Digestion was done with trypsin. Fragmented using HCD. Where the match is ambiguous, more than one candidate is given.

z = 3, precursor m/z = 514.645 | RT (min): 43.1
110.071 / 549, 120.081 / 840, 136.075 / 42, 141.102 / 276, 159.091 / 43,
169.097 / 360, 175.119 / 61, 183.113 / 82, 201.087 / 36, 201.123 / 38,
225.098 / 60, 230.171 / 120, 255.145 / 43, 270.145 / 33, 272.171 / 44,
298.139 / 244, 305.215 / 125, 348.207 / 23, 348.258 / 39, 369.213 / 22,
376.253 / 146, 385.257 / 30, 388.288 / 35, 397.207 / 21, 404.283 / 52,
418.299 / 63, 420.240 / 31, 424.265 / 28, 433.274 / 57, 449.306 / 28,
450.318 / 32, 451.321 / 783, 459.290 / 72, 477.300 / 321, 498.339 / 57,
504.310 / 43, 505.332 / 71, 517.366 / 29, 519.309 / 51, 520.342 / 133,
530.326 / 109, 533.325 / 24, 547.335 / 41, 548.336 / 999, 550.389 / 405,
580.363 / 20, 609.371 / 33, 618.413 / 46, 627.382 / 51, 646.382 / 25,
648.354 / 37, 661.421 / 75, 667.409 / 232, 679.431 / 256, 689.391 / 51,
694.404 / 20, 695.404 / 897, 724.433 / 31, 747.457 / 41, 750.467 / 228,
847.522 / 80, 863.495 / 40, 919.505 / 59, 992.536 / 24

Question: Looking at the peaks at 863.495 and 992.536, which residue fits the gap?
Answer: Gap 129.041: glutamate (E), residue mass 129.043.

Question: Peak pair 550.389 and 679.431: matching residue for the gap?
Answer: Gap of 129.042 observed, consistent with residue mass 129.043 for glutamate (E).

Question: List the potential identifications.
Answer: [TMTpro]-ATAFPAEVK[TMTpro]
Probability correct: 0.99

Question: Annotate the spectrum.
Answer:
120.08: Imm-F
141.10: internal PA-CO
169.10: internal PA
201.09: internal AE
298.14: internal PAE
305.22: tag ion
348.26: a1
376.25: b1
397.21: internal PAEV
424.27: y5^2+
449.31: a2
451.32: y1
459.29: b2-H2O
477.30: b2
520.34: a3
530.33: b3-H2O
548.34: b3
550.39: y2
661.42: y3-H2O
667.41: a4
679.43: y3
695.40: b4
750.47: y4
847.52: y5
863.50: b6
992.54: b7